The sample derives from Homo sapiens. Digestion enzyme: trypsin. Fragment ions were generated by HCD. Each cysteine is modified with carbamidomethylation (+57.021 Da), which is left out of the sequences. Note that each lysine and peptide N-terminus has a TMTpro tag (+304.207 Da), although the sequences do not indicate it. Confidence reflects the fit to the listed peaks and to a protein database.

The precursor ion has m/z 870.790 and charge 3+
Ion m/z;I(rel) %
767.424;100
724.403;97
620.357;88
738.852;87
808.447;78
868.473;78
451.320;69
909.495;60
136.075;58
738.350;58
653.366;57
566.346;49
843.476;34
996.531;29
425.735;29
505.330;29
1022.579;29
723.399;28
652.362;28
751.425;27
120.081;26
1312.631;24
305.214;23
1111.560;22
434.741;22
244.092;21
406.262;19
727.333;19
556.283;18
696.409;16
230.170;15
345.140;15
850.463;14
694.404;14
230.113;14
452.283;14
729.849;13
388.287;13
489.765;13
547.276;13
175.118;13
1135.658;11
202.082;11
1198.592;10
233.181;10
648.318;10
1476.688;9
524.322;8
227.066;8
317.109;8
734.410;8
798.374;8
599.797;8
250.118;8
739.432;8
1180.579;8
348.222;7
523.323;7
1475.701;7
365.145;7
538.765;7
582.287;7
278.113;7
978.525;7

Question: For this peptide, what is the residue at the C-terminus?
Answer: Lysine (K)

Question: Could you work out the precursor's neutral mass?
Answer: The value is 2609.348 Da, the product of (m/z − 1.00728) and 3.

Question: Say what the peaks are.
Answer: 120.081 = Imm-F, 136.075 = Imm-Y, 202.082 = int. SN, 230.113 = int. TQ, 244.092 = int. QD, 250.118 = int. NY-CO, 278.113 = int. NY, 305.214 = whole tag, 317.109 = int. DSN, 345.140 = int. TQD, 365.145 = int. SNY, 406.262 = b1, 451.320 = y1, 505.330 = b2, 566.346 = y2, 620.357 = b3, 694.404 = y3, 739.432 = a4, 751.425 = y4, 767.424 = b4, 808.447 = y5, 850.463 = b5-H2O, 868.473 = b5, 909.495 = y6, 978.525 = b6-H2O, 996.531 = b6, 1022.579 = y7, 1111.560 = b7, 1135.658 = y8, 1180.579 = b8-H2O, 1198.592 = b8, 1312.631 = b9, 1475.701 = b10

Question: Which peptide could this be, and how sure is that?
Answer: TVDFTQDSNYLLTGGQDK
ID confidence: confident, 99%
Close rivals: none found

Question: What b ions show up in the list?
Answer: b1, b2, b3, b4, b5, b6, b7, b8, b9 and b10.

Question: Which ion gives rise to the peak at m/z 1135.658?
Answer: That's y8 at m/z 1135.658, in other words the last 8 residues (LLTGGQDK), charge 1+.